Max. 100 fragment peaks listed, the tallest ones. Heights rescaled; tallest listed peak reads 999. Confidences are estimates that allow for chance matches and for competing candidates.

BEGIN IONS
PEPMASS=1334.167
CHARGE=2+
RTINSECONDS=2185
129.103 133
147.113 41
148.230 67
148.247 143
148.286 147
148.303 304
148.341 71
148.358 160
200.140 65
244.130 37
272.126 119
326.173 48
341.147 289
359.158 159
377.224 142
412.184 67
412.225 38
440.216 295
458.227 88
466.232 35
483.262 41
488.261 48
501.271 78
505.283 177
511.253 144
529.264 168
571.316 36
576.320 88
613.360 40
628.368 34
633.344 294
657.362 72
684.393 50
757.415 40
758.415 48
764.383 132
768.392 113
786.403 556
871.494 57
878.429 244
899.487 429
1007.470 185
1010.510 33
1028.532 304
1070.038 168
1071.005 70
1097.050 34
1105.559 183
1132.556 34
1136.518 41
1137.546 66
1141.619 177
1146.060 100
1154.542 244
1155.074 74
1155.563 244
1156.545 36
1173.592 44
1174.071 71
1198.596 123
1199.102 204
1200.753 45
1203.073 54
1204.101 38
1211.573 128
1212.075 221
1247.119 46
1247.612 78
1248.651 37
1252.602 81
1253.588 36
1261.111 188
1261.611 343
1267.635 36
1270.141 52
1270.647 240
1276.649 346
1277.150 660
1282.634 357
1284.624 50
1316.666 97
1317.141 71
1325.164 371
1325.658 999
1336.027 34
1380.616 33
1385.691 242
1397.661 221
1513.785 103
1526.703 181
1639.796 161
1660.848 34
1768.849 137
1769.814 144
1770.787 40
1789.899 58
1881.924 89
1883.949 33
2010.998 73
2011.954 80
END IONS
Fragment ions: 147.113: y1 | 377.224: y3 | 505.283: y4 | 576.320: y5 | 633.344: y6 | 764.383: y7 | 878.429: y8 | 1007.470: y9 | 1154.542: y10 | 1282.634: y11 | 1397.661: y12 | 1526.703: y13 | 1639.796: y14 | 1768.849: y15 | 1881.924: y16 | 1070.038: y18²⁺ | 1105.559: y19²⁺ | 1155.074: y20²⁺ | 1198.596: y21²⁺ | 1276.649: y23²⁺ | 272.126: b3 | 359.158: b4 | 458.227: b5 | 529.264: b6 | 657.362: b7 | 786.403: b8 | 899.487: b9 | 1028.532: b10 | 1141.619: b11 | 1270.647: b12 | 1385.691: b13 | 1513.785: b14 | 1660.848: b15 | 1789.899: b16 | 1146.060: b21²⁺ | 1211.573: b22²⁺ | 1261.111: b23²⁺ | 129.103: y1-H2O | 488.261: y4-NH3 | 1136.518: y10-H2O | 1097.050: y19-NH3²⁺ | 1267.635: y23-H2O²⁺ | 341.147: b4-H2O | 440.216: b5-H2O | 511.253: b6-H2O | 768.392: b8-H2O | 1137.546: b21-NH3²⁺ | 1203.073: b22-NH3²⁺ | 1252.602: b23-NH3²⁺ | 244.130: a3 | 501.271: a6 | 871.494: a9 | 1325.164: prec-H2O²⁺ | 1325.658: prec-NH3²⁺ | 200.140: int(AK) | 1199.102: y21²⁺ iso1 | 1212.075: b22²⁺ iso1 | 1261.611: b23²⁺ iso1 | 1277.150: y23²⁺ iso1
Best hit: DGVSVAKEIELEDKFENMGAQMVK (prob. 99%)
Protein: Chaperonin GroEL (groEL, Q72AL6) | Species: Nitratidesulfovibrio vulgaris | Measured neutral mass: 2666.319 Da | Residues the ladder does not order: G2-V3

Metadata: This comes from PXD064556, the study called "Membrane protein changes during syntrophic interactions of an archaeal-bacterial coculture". Organisms in this study: Nitratidesulfovibrio vulgaris str. Hildenborough and Methanococcus maripaludis S2. The sample: material: whole cells; medium: CCMA medium, anaerobic, 37 °C; time: stationary phase. Digest: trypsin. Acquisition: HCD on Orbitrap Exploris 480.